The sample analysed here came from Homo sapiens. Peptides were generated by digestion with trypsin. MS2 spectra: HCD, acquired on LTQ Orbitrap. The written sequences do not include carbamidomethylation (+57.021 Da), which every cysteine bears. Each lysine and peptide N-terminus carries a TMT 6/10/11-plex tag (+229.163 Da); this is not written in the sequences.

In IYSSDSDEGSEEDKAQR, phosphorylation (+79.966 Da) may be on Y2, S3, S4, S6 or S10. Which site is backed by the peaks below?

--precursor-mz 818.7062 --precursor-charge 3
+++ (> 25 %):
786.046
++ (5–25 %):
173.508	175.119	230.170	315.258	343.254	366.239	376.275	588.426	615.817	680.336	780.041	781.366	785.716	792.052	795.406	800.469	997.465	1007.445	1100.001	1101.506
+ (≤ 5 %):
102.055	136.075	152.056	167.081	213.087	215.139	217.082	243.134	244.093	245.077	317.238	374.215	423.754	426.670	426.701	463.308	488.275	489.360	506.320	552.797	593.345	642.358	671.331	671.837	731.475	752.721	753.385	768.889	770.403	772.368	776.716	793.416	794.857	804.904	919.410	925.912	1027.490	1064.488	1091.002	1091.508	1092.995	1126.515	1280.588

Site = S10; peptide = IYSSDSDEGS(ph)EEDKAQR. Fits S10, not S6: b7 at 997.465 and b8 at 1126.515. The evidence from b5 at 795.406, b7 at 997.465 and b8 at 1126.515 fits S10 and not S4. On the basis of b5 at 795.406, b7 at 997.465 and b8 at 1126.515, the site that fits is S10, not S3.

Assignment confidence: 0.99
Identified fragments:
mz,ion
102.06,Imm-E
136.08,Imm-Y
175.12,y1
217.08,int(DE-CO)
230.17,whole tag
245.08,int(DE)
315.26,a1
343.25,b1
366.24,y4++
374.22,y3
423.75,y5++
488.28,y6++
506.32,b2
552.80,y7++
593.35,b3
615.82,y9-H3PO4++
680.34,y10-H3PO4++
731.48,y4
781.37,y12-H3PO4++
786.05,precursor-H3PO4+++
795.41,b5
925.91,y15-H3PO4++
997.47,b7
1007.45,y16-H3PO4++
1027.49,b15-H3PO4++
1091.51,b16-H3PO4++
1126.52,b8